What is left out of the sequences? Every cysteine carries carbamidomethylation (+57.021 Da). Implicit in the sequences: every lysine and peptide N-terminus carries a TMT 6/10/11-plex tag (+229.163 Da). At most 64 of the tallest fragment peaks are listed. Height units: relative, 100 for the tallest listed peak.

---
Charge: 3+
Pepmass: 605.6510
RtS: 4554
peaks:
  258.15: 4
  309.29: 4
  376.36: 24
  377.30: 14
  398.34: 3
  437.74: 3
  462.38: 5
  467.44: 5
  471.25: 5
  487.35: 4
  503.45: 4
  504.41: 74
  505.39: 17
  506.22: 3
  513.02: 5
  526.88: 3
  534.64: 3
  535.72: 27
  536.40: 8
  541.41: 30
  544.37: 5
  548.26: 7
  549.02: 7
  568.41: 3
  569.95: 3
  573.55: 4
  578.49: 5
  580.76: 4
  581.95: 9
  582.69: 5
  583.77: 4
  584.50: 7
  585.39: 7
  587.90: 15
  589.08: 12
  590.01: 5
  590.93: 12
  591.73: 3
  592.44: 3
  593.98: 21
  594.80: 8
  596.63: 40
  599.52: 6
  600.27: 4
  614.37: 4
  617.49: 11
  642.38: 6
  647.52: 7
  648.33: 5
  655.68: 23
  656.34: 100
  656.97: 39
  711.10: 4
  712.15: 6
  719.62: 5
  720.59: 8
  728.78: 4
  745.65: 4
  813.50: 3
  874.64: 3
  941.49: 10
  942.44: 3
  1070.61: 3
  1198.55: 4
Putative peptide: STM[Oxidation]M[Oxidation]TQEQIQK [almost certain, 99%]
Mods: oxidation on M3 and oxidation on M4; Mass error: -0.4 ppm; Intensity explained: 45%; Protein match: Unconventional myosin-VI (MYO6, Q9UM54); Location: 887-897; Precursor neutral mass: 1813.931 Da
Assignments: 376.36 -> y1+ | 471.25 -> b6++ | 487.35 -> y2-NH3+ | 504.41 -> y2+ | 505.39 -> y2+ iso1 | 535.72 -> b7++ | 590.93 -> b8-H2O++ | 617.49 -> y3+ | 656.34 -> b9++ | 720.59 -> b10++ | 745.65 -> y4+ | 813.50 -> b5+ | 874.64 -> y5+ | 941.49 -> b6+ | 942.44 -> b6+ iso1 | 1070.61 -> b7+ | 1198.55 -> b8+

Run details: Taxonomy: Homo sapiens. Proteins were cut into peptides with trypsin. Data were collected with CID fragmentation on Orbitrap Fusion Lumos. Fragments were measured at unit resolution, so match them within 0.5 m/z.